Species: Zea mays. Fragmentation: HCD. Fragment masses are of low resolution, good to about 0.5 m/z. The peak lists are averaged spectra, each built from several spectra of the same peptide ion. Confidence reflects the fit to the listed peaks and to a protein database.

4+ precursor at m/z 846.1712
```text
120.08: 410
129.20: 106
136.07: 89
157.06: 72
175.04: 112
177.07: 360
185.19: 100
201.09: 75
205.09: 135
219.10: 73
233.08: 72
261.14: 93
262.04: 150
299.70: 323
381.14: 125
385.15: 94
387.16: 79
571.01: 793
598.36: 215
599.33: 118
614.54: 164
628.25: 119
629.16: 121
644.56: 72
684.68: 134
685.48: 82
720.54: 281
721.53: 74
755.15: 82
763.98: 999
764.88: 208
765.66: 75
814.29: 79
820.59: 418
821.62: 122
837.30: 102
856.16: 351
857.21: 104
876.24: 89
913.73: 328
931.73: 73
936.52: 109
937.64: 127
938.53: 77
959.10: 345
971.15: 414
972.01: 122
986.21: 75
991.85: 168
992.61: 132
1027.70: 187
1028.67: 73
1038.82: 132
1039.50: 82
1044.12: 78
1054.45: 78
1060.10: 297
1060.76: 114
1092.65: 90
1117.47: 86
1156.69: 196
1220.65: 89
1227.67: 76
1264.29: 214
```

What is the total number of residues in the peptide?
Residues: 31.

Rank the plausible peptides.
GFGFVTM[+15.9949]VSKEELDDAISALDGQELDGRPLR
ID confidence: 99%

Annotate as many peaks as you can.
175.04: y1
385.15: y3
598.36: y5
299.70: y5^2
628.25: y11^2
720.54: y13^2
763.98: y14^2
820.59: y15^2
856.16: y16^2
913.73: y17^2
971.15: y18^2
1027.70: y19^2
1156.69: y21^2
1220.65: y22^2
814.29: y22^3
1264.29: y23^2
876.24: y24^3
959.10: y26^3
991.85: y27^3
1060.10: y29^3
205.09: b2
262.04: b3
157.06: y1-18
177.07: a2
381.14: a4
571.01: y10^2 or y16^3
837.30: b8-18 or y23-18^3
120.08: imm(F)